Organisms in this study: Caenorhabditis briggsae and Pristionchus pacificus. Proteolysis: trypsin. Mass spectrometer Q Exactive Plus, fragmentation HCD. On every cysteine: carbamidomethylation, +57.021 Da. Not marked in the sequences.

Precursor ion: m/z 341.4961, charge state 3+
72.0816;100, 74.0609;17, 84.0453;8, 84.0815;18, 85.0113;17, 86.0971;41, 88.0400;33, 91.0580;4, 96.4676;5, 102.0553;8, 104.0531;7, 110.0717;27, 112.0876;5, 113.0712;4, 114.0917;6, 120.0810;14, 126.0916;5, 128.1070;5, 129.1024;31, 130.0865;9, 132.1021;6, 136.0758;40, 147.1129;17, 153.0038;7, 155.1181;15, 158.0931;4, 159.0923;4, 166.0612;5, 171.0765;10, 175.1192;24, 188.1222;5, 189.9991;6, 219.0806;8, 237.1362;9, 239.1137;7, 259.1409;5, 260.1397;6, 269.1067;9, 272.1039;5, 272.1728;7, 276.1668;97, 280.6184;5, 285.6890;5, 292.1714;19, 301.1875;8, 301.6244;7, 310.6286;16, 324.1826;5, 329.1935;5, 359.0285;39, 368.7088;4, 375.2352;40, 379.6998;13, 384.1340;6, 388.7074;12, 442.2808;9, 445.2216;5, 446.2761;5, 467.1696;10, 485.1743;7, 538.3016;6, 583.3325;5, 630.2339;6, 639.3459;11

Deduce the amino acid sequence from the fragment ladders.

The 3+ precursor at m/z 341.4961 corresponds to a neutral mass of 1021.466 Da.

y ions read from the C-terminal end; the starting point is water plus a proton (19.018):
y1 175.1192: +156.1014 = R
y2 276.1668: +101.0476 = T
y3 375.2352: +99.0684 = V
y4 538.3016: +163.0664 = Y
y5 639.3459: +101.0443 = T
Whole peptide (MH+) minus the last y ion: 383.13 = a gap that this step does not resolve

So far the sequence reads [383.13]TYVTR, with masses in place of the unread parts.

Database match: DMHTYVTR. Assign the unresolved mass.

Gap 383.13 -> DMH (383.126)
Total: 1021.465 Da calculated, 1021.466 Da from the precursor.

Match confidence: 99%
Fragment annotation:
72.0816 Imm-V
276.1668 y2
136.0758 Imm-Y
375.2352 y3
88.0400 a1
110.0717 Imm-H
175.1192 y1
74.0609 Imm-T
379.6998 y6-H2O++
388.7074 y6++
639.3459 y5
467.1696 b4-H2O
269.1067 internal MH
219.0806 a2
239.1137 internal HT
104.0531 Imm-M
538.3016 y4
630.2339 b5-H2O
384.1340 b3
259.1409 y2-NH3
445.2216 y7-H2O++
188.1222 y3++
112.0876 Imm-R-NH3
158.0931 y1-NH3